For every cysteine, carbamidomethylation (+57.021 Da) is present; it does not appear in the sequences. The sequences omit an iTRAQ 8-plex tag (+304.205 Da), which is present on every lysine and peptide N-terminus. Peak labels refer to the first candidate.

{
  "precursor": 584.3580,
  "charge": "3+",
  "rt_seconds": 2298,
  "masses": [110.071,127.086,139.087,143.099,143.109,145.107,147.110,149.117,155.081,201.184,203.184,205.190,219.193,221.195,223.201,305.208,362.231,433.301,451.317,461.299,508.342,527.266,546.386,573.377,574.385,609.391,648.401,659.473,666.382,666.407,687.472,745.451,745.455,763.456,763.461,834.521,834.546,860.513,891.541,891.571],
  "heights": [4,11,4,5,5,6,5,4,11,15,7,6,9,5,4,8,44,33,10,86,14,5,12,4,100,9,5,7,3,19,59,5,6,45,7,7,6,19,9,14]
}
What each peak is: 451.317 y(1) +K | 508.342 y(2) +G | 609.391 y(3) +T | 666.407 y(4) +G | 763.461 y(5) +P | 860.513 y(6) +P | 362.231 b(1) +G | 461.299 b(2) +V | 574.385 b(3) +L | 687.472 b(4) +L | 834.546 b(5) +F | 891.571 b(6) +G | 648.401 y(4)-H2O | 745.451 y(5)-H2O | 433.301 a(2) | 546.386 a(3) | 659.473 a(4) | 127.086 internal GP-CO | 155.081 internal GP
Plausible peptides:
1) GVLLFGPPGTGK	99%
Monoisotopic mass: 1750.0603 Da
Precursor error: -4.6 ppm
Matched intensity: 74%
From protein: 26S proteasome regulatory subunit 7 (PSMC2, A0ABI7XUM1)
Location: 211-222
Measured neutral mass: 1750.052 Da

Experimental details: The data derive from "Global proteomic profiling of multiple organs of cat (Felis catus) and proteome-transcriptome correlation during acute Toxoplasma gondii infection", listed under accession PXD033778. Species sampled: Felis catus. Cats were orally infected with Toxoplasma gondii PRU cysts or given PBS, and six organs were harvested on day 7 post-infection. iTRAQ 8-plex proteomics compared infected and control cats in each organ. Sample details: time: 7 days post-infection. Cleaved with trypsin. Analysis was carried out on TripleTOF 5600.